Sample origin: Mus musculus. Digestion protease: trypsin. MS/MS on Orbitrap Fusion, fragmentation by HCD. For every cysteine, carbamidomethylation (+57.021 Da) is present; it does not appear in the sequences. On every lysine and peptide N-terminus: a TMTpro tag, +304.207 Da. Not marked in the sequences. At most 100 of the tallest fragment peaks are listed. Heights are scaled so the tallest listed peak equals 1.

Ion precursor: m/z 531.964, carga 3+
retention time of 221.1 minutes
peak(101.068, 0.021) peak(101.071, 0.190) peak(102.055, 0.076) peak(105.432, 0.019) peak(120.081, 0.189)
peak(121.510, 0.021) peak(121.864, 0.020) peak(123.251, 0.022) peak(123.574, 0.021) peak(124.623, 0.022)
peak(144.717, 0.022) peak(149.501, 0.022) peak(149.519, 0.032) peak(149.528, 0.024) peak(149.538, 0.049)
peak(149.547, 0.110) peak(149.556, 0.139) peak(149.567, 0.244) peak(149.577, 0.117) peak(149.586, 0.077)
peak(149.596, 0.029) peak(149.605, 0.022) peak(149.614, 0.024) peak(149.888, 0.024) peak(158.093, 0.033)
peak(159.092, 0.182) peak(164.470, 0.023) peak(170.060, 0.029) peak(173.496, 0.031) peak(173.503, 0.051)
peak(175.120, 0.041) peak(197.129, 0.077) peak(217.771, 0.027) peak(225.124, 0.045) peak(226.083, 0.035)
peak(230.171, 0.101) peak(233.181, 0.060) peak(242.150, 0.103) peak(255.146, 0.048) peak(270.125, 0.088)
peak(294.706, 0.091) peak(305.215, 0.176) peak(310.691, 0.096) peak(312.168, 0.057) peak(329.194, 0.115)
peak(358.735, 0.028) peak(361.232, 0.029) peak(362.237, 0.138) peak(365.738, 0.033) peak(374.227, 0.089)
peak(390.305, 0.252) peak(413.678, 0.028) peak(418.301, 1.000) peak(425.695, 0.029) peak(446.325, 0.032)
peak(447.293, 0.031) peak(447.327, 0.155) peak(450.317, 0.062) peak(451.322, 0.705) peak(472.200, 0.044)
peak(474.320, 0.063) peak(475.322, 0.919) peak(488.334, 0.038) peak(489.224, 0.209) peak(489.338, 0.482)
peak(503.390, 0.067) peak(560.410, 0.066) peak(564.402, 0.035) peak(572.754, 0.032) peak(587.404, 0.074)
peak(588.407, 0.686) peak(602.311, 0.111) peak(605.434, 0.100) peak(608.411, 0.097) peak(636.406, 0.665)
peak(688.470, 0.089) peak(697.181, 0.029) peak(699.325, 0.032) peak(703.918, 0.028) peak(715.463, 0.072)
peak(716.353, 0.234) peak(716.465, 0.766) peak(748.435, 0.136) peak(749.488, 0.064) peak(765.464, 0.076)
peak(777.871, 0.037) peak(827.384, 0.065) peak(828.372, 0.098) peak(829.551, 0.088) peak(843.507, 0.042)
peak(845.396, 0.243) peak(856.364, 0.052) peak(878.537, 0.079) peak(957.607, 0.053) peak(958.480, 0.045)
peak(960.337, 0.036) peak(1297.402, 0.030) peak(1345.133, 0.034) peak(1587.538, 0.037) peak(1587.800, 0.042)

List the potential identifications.
- LAFIENLCGPR - 0.99

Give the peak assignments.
{"E immonium": 102.06, "F immonium": 120.08, "y_1-NH3": 158.09, "y_1": 175.12, "y_2-NH3": 255.15, "cleaved tag": 305.22, "y_3-NH3": 312.17, "y_3": 329.19, "a_1": 390.31, "b_1": 418.30, "y_4-NH3": 472.20, "y_4": 489.22, "b_2": 489.34, "y_5": 602.31, "a_3": 608.41, "b_3": 636.41, "y_6-NH3": 699.33, "y_6": 716.35, "b_4": 749.49, "y_7-H2O": 827.38, "y_7-NH3": 828.37, "y_7": 845.40, "b_5": 878.54, "y_8": 958.48}

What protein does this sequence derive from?
Extracellular matrix protein 1 (Ecm1, Q61508), residues 485 to 495; it is shared, with other genes numbering 2.

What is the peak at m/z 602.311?
m/z 602.311 is due to y_5, that is, the last 5 residues (LCGPR), charge 1+.